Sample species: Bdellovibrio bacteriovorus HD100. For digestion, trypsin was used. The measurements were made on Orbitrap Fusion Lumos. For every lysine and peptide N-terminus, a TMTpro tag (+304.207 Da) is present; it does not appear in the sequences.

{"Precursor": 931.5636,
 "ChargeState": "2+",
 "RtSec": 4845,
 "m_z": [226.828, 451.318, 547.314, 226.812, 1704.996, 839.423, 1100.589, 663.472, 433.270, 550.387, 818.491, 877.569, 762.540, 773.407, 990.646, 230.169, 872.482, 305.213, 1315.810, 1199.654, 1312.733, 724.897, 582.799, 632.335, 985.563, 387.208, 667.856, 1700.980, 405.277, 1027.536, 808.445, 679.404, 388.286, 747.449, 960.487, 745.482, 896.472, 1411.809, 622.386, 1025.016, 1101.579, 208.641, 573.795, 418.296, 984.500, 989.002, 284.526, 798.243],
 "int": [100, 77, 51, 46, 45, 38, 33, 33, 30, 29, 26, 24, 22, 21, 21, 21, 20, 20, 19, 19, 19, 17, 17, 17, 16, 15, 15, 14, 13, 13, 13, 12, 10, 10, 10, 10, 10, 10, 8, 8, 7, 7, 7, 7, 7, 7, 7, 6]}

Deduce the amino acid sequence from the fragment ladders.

In neutral form, the 2+ precursor at m/z 931.5636 has a mass of 1861.113 Da.

Beginning at water plus a proton (19.018), read the y ions from the C-terminus:
y1 451.318: +432.300 = K(+304.21)
y2 550.387: +99.069 = V
y3 663.472: +113.085 = L/I
y4 762.540: +99.068 = V
y5 877.569: +115.029 = D
y6 990.646: +113.077 = L/I
y? 1315.810: +325.164 = residues left unassigned
Difference between MH+ and the last y ion: 546.31 = a gap that could be N + Q, after taking off the terminal +304.21

Here is the b series, read from the N-terminus and starting from a proton (1.007):
b1 433.270: +432.263 = Q with the terminal +304.21
b2 547.314: +114.044 = N
b4 773.407: +226.093 = a gap that could be E + P
b5 872.482: +99.075 = V
b6 985.563: +113.081 = L/I
b7 1100.589: +115.026 = D
b8 1199.654: +99.065 = V
b9 1312.733: +113.079 = L/I
b10 1411.809: +99.076 = V
Taking water and the last b ion from MH+ leaves 432.30 = K(+304.21)

Sequence with mass gaps: QN[226.093 Da]VLDVLVK. L is written for L/I.

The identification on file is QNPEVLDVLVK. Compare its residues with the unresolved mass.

The gap of 226.093 is PE, calculated 226.095.
The peptide's calculated mass is 1861.117 Da.

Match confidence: secure, 99%
Peak identities: 451.318: y1 | 550.387: y2 | 663.472: y3 | 762.540: y4 | 877.569: y5 | 990.646: y6 | 1315.810: y9 | 433.270: b1 | 547.314: b2 | 773.407: b4 | 872.482: b5 | 985.563: b6 | 1100.589: b7 | 1199.654: b8 | 1312.733: b9 | 1411.809: b10 | 405.277: a1 | 305.213: cleaved tag